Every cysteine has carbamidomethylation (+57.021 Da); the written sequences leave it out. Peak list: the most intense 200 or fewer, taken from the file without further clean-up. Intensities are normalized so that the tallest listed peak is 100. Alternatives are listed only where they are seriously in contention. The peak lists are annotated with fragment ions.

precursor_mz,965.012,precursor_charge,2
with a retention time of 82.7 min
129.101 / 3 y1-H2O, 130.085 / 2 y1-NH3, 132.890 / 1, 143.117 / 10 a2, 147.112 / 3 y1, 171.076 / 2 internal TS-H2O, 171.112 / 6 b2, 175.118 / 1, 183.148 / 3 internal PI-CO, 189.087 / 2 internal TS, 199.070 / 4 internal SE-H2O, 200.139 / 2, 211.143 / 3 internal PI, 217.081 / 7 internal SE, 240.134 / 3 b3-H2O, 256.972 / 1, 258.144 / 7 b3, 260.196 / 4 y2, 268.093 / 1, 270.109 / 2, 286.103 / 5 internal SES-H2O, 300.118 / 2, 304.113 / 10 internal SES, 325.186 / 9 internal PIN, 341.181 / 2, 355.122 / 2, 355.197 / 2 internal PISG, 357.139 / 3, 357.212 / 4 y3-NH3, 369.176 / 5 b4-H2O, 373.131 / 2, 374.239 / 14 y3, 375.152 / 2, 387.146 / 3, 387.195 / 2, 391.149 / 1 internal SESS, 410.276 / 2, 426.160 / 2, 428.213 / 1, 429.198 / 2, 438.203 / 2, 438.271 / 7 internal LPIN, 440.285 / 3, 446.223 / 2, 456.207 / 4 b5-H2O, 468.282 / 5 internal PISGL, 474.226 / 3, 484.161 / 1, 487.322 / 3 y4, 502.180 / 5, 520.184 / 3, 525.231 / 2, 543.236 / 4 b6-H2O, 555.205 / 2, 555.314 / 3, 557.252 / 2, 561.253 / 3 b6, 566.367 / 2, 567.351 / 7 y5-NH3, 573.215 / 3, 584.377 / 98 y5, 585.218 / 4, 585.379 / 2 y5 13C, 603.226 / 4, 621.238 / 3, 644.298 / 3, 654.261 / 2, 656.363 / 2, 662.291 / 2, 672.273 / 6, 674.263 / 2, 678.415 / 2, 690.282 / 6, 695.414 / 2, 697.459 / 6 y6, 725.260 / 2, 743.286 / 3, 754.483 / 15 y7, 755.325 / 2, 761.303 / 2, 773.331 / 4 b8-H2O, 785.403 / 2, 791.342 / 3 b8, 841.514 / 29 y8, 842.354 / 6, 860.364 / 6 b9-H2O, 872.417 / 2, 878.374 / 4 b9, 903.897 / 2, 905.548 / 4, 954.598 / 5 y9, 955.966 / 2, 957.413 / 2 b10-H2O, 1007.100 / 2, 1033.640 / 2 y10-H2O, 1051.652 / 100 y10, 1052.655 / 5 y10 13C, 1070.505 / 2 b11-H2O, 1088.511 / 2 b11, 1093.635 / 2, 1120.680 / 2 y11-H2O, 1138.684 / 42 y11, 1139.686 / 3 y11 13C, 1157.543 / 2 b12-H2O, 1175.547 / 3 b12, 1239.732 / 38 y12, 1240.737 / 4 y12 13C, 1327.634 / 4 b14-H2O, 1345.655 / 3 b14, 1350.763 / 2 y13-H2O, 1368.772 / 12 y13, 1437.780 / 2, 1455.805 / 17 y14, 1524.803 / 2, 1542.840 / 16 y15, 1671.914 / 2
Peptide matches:
1. AVSESSETSPISGLPINLK [0.99]
Modifications: none
Formula: C83H141N21O31
Backbone bonds with an ion: 17 of 18
Order not fixed by the main ion series: A1-V2

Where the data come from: The sample under study is from Lathyrus oleraceus. The sample: material: chloroplast membrane fraction; extract: sucrose gradient membrane fraction, in-gel tryptic digest. Digest: trypsin. Acquisition instrument: Orbitrap Eclipse.